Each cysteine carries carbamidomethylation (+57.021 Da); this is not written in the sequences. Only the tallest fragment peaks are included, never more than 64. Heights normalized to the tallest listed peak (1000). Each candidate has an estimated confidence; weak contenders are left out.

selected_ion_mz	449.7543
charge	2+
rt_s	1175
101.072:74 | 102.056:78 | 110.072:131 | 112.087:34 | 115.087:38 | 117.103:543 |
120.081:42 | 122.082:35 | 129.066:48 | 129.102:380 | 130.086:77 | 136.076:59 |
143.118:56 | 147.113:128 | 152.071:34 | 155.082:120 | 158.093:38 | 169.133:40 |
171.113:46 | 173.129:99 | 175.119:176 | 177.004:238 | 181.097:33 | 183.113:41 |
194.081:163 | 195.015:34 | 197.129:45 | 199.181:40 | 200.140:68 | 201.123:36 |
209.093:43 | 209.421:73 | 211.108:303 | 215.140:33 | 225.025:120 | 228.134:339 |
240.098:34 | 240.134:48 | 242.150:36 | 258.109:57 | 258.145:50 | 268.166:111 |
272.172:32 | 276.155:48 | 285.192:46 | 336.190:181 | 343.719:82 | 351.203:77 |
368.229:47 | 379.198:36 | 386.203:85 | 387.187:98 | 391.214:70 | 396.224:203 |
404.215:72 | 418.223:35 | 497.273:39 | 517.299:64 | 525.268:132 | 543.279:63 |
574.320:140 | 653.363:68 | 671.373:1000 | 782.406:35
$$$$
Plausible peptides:
* VQPGLQEK (confidence 99%)
Error: +2.3 ppm
Bonds covered: 6 of 7
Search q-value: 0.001
Precursor neutral mass: 897.494 Da
Stretches of unproven order: V1-Q2
Annotation:
m/z 671.373: y6
m/z 129.102: y1-H2O
m/z 228.134: b2
m/z 211.108: b2-NH3
m/z 396.224: int(QPGL)
m/z 336.190: y6++
m/z 574.320: y5
m/z 525.268: int(PGLQE)
m/z 147.113: y1
m/z 155.082: int(PG)
m/z 268.166: int(PGL)
m/z 387.187: y3-NH3
m/z 386.203: y3-H2O
m/z 102.056: Imm-E
m/z 130.086: y1-NH3
m/z 101.072: Imm-Q
m/z 404.215: y3
m/z 391.214: y7-H2O++
m/z 200.140: a2
m/z 653.363: y6-H2O
m/z 517.299: y4
m/z 258.109: int(QE)
m/z 143.118: int(GL-CO)
m/z 258.145: y2-H2O
m/z 276.155: y2
m/z 171.113: int(GL)
m/z 242.150: int(LQ)
m/z 782.406: y7-NH3
m/z 240.098: int(QE-H2O)

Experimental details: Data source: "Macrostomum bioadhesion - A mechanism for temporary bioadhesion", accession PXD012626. The sample was sourced from Macrostomum lignano. Experimental condition: strain: DV1. Enzyme: trypsin. Instrument: Q Exactive (fragmentation by HCD).